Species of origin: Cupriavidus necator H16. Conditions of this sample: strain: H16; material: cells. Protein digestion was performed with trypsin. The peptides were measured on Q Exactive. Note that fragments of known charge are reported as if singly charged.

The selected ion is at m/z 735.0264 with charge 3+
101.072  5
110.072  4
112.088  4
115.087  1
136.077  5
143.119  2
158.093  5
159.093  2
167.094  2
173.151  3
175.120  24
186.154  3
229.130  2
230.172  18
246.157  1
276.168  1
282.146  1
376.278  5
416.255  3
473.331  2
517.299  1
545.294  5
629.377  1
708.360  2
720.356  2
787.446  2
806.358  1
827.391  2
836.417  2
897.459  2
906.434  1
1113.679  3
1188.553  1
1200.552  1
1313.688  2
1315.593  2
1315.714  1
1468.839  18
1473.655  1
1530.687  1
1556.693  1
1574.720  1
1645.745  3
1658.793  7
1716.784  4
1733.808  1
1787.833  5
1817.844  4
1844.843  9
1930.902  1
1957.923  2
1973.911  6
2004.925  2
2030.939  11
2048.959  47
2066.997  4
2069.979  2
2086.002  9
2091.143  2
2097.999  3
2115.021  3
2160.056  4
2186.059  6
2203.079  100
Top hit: unassigned
Observed mass: 2202.057 Da